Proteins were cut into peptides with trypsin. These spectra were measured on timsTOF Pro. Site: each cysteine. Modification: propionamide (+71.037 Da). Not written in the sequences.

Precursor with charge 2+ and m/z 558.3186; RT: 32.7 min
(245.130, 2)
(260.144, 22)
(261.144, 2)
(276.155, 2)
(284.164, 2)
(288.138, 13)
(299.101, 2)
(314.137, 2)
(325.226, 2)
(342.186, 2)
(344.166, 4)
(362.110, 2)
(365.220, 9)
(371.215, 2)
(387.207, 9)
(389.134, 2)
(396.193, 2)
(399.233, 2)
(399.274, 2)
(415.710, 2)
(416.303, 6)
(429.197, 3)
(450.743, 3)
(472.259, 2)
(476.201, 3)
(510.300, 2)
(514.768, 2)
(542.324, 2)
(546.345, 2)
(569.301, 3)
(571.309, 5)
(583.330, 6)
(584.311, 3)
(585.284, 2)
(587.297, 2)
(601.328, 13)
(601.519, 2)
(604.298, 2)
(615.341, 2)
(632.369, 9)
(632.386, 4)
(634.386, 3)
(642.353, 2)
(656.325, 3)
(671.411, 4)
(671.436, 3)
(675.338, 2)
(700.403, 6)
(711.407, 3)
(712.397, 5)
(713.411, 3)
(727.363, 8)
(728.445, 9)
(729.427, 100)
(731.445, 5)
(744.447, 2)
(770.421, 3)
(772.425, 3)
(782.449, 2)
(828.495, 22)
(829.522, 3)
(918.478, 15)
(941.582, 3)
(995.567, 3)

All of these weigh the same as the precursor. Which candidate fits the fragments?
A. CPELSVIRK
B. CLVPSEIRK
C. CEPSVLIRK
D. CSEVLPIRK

Selected: B, CLVPSEIRK. Matched fragment ions of the b and y series: 2 for A, 8 for B, 2 for C and 2 for D.

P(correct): 0.99
Annotation:
  260.144 a2
  284.164 int(VPS)
  288.138 b2
  314.137 int(PSE)
  365.220 y6++
  387.207 b3
  399.233 int(EIR)
  399.274 y3-NH3
  416.303 y3
  615.341 y5-NH3
  632.369 y5
  712.397 y6-NH3
  729.427 y6
  828.495 y7
  941.582 y8